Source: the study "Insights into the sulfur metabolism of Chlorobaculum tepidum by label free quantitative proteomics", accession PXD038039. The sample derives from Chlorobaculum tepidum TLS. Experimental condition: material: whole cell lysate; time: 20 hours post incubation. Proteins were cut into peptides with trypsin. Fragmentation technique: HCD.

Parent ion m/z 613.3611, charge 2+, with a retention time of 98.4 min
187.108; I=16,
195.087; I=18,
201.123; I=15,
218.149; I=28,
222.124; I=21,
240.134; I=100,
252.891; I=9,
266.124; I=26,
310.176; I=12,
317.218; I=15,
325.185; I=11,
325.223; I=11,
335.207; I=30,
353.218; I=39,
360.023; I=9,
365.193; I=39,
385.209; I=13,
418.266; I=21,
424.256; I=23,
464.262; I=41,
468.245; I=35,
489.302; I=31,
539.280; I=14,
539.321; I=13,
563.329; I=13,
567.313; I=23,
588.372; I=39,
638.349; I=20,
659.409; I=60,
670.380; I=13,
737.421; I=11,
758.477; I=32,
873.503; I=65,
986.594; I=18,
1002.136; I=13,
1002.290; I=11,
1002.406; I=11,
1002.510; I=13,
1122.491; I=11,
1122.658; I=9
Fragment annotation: 218.149 (y(2) +AK), 317.218 (y(3) +V), 418.266 (y(4) +T), 489.302 (y(5) +A), 588.372 (y(6) +V), 659.409 (y(7) +A), 758.477 (y(8) +V), 873.503 (y(9) +D), 986.594 (y(10) +I), 240.134 (b(2) +(pyro)-QK), 353.218 (b(3) +I), 468.245 (b(4) +D), 567.313 (b(5) +V), 638.349 (b(6) +A), 737.421 (b(7) +V), 201.123 (y(2)-NH3), 222.124 (b(2)-H2O), 335.207 (b(3)-H2O), 325.223 (a(3)), 539.321 (a(5)), 385.209 (internal-DVAV)
Proposed sequence: (pyro)-QKIDVAVATVAK
Match confidence: 99%
Not ruled out: nothing close
Elemental formula: C55H96N14O17; Calculated monoisotopic mass: 1224.7078 Da; Precursor error: -0.1 ppm; Explained intensity: 67%; Bonds covered: 9 of 11; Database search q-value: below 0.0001; From protein: Outer membrane protein OmpH (ompH, Q8KFR8); Residues: 139-150; Neutral mass: 1224.708 Da; Order not fixed by the main ion series: Q1-K2, A11-K12
Further peaks fit a co-eluting peptide: GHAVVVTDVGQHQM(ox)WTSQYYK, charge 4, m/z 613.30; its peaks: 195.087 (b(2)), 266.124 (b(3)), 310.176 (y(2)), 365.193 (b(4)), 464.262 (b(5)), 563.329 (b(6)), 1122.491 (y(8))